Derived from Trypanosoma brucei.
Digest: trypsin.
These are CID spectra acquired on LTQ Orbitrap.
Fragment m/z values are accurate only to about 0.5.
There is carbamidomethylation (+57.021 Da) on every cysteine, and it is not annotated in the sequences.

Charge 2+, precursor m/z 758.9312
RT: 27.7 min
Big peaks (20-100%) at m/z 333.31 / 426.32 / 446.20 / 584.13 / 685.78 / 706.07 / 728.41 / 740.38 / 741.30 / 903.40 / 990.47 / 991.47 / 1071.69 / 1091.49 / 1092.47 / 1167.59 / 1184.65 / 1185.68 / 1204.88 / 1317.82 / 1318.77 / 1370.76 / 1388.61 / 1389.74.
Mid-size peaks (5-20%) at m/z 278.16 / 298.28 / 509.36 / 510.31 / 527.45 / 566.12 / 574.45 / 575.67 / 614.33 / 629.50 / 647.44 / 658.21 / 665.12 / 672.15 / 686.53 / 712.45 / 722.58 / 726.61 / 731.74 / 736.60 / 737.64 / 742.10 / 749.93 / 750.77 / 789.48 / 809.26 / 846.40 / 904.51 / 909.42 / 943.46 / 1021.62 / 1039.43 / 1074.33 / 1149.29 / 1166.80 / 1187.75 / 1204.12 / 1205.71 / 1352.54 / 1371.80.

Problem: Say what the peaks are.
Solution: 1091.49 y9, 1184.65 b11, 990.47 y8, 1370.76 b12, 685.78 b12++ or y12-H2O++, 1388.61 y12, 1204.88 y10, 991.47 y8 M+1, 333.31 y2, 1071.69 b10, 1185.68 b11 M+1, 1092.47 y9 M+1, 1317.82 y11, 426.32 b4, 1389.74 y12 M+1, 903.40 y7, 728.41 b7, 1167.59 b11-NH3, 446.20 y3, 1371.80 b12 M+1, 1205.71 y10 M+1, 789.48 y6, 527.45 b5, 574.45 y4, 749.93 parent-H2O++, 943.46 b9, 509.36 b5-H2O, 614.33 b6

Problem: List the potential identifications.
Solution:
- KALLTSNSQQLWK (99%)

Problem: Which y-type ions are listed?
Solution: y2, y3, y4, y6, y7, y8, y9, y10, y11 and y12.

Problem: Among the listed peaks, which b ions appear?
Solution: b4, b5, b6, b7, b9, b10, b11 and b12.

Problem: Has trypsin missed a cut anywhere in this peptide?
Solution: No cut occurred after K1, so the count is 1.

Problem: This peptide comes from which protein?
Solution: carboxypeptidase Taq (Tb11.02.0100, Q386R0), residues 103 to 115.